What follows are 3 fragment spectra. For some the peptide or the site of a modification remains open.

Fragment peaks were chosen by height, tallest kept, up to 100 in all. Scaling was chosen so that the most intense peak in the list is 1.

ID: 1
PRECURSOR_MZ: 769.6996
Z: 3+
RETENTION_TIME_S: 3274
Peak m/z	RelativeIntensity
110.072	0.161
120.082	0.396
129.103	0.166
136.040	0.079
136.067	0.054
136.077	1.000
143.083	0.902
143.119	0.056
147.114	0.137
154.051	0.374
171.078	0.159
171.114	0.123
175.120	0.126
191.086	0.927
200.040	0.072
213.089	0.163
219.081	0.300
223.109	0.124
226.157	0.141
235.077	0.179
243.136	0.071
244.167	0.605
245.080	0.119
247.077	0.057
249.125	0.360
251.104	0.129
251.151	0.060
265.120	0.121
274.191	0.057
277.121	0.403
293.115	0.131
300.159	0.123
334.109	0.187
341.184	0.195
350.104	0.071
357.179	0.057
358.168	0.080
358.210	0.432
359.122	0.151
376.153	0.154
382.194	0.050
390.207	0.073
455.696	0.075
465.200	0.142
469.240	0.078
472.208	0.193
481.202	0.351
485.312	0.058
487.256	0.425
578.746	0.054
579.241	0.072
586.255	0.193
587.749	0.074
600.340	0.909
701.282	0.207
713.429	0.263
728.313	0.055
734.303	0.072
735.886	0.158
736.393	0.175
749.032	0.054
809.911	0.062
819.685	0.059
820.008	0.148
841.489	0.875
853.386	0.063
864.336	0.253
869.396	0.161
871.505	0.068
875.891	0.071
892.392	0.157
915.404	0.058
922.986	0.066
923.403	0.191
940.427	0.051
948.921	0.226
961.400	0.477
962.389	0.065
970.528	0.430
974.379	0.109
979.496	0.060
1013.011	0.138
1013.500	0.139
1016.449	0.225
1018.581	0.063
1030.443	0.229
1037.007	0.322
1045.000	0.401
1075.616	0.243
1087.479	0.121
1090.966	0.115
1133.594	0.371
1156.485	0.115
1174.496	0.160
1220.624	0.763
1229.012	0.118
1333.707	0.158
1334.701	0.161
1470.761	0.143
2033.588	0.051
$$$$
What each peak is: y1 +K at 147.114; y2 +P at 244.167; y3 +N at 358.210; y4 +E at 487.256; y5 +L at 600.340; y6 +I at 713.429; y8 +AG at 841.489; y9 +E at 970.528; y10 +Y at 1133.594; y11 +S at 1220.624; y12 +I at 1333.707; y13 +H at 1470.761; y13++ at 735.886; y17++ at 979.496; y18++ +D at 1037.007; b2 +SM(+15.99) at 235.077; b3 +D at 350.104; b8 at 974.379; b10 +IS at 1174.496; b10++ at 587.749; y1-H2O at 129.103; y2-H2O at 226.157; y3-NH3 at 341.184; y4-H2O at 469.240; b2-CH4SO at 171.078; b10-H2O at 1156.485; b10-H2O++ at 578.746; b10-NH3++ at 579.241; int GI-CO at 143.119; int GI at 171.114; int SY-CO at 223.109; int LE at 243.136; int DE at 245.080; int SY at 251.104; int HI at 251.151; int YE-CO at 265.120; int YE at 293.115; int ENL at 357.179; int DEN at 359.122; int LMH at 382.194; int DENL at 472.208; imm. H at 110.072; imm. Y at 136.077; y13++ iso1 at 736.393; y12 iso1 at 1334.701
Best match: SM(+15.99)DENLMHISYEAGILENPK
Conf.: 55%
Other possibilities: SMDENLM(+15.99)HISYEAGILENPK 40%

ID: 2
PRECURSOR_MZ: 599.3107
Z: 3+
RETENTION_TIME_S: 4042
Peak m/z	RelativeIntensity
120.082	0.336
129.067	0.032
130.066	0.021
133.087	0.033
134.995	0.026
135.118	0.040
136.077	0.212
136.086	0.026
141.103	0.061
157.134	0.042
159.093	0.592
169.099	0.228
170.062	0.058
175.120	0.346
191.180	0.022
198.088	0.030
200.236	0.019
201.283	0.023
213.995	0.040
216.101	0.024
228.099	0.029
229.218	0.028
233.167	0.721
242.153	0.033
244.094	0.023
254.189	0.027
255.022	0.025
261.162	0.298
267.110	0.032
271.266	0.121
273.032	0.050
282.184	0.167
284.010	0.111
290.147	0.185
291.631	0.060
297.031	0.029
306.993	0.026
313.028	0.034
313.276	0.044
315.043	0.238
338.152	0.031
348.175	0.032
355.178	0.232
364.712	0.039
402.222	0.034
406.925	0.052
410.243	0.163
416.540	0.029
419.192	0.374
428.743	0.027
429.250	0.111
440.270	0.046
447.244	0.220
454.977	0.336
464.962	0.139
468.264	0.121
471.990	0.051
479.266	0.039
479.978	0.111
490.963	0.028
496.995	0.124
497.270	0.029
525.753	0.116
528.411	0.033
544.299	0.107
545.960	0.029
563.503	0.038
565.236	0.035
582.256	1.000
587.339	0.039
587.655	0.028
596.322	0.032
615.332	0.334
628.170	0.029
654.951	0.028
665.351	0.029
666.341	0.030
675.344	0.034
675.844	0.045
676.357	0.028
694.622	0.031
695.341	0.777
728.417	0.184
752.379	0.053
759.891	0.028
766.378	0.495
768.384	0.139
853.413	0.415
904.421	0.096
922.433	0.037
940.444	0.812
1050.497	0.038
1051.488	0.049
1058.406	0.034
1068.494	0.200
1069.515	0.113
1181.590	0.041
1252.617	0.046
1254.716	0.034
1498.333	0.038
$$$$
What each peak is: y1 +R at 175.120; y2 +D at 290.147; y3 +E at 419.192; y4 +Y at 582.256; y4++ at 291.631; y5 +L at 695.341; y5++ at 348.175; y6 +A at 766.378; y7 +S at 853.413; y8 +S at 940.444; y9 +Q at 1068.494; y10 +I at 1181.590; y11 +A at 1252.617; y12++ +P at 675.344; y13++ +W at 768.384; b2 +FI at 261.162; b3 +W at 447.244; b4 +P at 544.299; b5 +A at 615.332; b6 +I at 728.417; y4-NH3 at 565.236; y8-H2O at 922.433; y9-H2O at 1050.497; y9-NH3 at 1051.488; y9-H2O++ at 525.753; y12-H2O++ at 666.341; a2 at 233.167; a5 at 587.339; int PA-CO at 141.103; int PA at 169.099; int QS-H2O at 198.088; int QS at 216.101; int IQ at 242.153; int PAI at 282.184; int WPA at 355.178; int PAIQ at 410.243; int IWPA at 468.264; imm. F at 120.082; imm. Y at 136.077; imm. W at 159.093; y12++ iso1 at 675.844
Best match: FIWPAIQSSALYEDR
Conf.: 99%
Other possibilities: n/a

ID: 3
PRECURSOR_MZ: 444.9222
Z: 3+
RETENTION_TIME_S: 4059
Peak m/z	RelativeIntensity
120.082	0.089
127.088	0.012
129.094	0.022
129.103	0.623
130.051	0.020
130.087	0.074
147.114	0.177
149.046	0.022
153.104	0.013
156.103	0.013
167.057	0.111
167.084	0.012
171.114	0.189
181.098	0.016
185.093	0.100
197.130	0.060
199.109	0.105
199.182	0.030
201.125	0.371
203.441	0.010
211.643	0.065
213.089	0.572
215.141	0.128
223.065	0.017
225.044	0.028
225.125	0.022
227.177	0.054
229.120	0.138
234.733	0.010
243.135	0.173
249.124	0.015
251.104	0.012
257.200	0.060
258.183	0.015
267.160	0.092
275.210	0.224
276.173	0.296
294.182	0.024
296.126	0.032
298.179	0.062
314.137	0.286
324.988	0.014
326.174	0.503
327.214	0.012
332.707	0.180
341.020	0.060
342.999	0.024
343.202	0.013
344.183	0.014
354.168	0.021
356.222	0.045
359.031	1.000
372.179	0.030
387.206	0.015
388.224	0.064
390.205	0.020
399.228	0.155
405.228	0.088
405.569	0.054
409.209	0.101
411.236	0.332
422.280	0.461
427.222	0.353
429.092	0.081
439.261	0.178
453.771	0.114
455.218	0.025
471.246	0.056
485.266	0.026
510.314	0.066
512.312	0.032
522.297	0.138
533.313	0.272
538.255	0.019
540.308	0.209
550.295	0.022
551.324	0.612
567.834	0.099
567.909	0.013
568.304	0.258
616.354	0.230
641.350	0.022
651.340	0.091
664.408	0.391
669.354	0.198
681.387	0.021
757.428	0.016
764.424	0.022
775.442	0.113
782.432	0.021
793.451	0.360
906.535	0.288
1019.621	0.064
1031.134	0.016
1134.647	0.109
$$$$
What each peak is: y1 +K at 147.114; y2 +K at 275.210; y3 +F at 422.280; y3++ at 211.643; y4 +E at 551.324; y5 +I at 664.408; y5++ at 332.707; y6 +E at 793.451; y7 +L at 906.535; y7++ at 453.771; y8 +I at 1019.621; y8++ at 510.314; y9 +D at 1134.647; y9++ at 567.834; y10++ +P at 616.354; y10+++ at 411.236; b2 +TP at 199.109; b3 +D at 314.137; b4 +I at 427.222; b5 +L at 540.308; b6 +E at 669.354; b7 +I at 782.432; y1-H2O at 129.103; y1-NH3 at 130.087; y2-H2O at 257.200; y2-NH3 at 258.183; y4-H2O at 533.313; y4-H2O++ at 267.160; y6-H2O at 775.442; y6-H2O++ at 388.224; b2-H2O at 181.098; b3-H2O at 296.126; b4-H2O at 409.209; b5-H2O at 522.297; b6-H2O at 651.340; b7-H2O at 764.424; a2 at 171.114; a4 at 399.228; a5 at 512.312; int PD-CO at 185.093; int IL-CO at 199.182; int DI-CO at 201.125; int PD at 213.089; int LE-CO at 215.141; int LE-H2O at 225.125; int IL at 227.177; int DI at 229.120; int LE at 243.135; int FK at 276.173; int PDI at 326.174; int EIE-H2O at 354.168; int ILE at 356.222; int EIE at 372.179; int IEF at 390.205; int PDIL at 439.261; int DILE at 471.246; int LEIE at 485.266; int PDILE at 568.304; int PDILEI at 681.387; imm. F at 120.082
Best match: TPDILEIEFKK
Conf.: 99%
Other possibilities: n/a

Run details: Source organism: Homo sapiens. Fragmentation was carried out by HCD.